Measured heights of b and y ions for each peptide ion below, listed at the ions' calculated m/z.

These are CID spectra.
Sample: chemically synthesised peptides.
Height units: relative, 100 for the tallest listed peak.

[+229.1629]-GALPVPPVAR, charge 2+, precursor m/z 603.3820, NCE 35
175.12/3 "y1", 287.19/9 "b1", 358.23/41 "b2", 442.28/3 "y4", 471.31/68 "b3", 539.33/22 "y5", 568.37/7 "b4", 638.40/3 "y6", 667.43/63 "b5", 735.45/100 "y7",
848.54/15 "y8", 919.57/4 "y9", 960.61/4 "b8", 1031.65/10 "b9"

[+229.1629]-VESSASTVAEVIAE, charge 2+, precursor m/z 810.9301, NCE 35
332.18/22 "y3", 431.25/22 "y4", 560.29/11 "y5", 631.33/67 "y6", 632.35/22 "b4", 703.38/44 "b5", 730.40/22 "y7", 790.41/44 "b6", 891.46/22 "b7", 918.48/11 "y9",
990.53/100 "b8", 1061.57/22 "b9", 1190.61/44 "b10", 1289.68/78 "b11"

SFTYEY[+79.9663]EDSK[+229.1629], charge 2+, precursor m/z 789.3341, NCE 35
235.11/2 "b2", 336.16/10 "b3", 376.28/43 "y1", 463.31/47 "y2", 499.22/3 "b4", 540.23/15 "y6++", 578.33/44 "y3", 621.76/100 "y7++", 628.26/10 "b5", 672.28/70 "y8++",
707.38/58 "y4", 745.82/8 "y9++", 871.29/13 "b6", 950.41/82 "y5", 1000.33/12 "b7", 1079.45/39 "y6", 1115.36/16 "b8", 1202.39/12 "b9", 1242.51/21 "y7", 1343.56/4 "y8"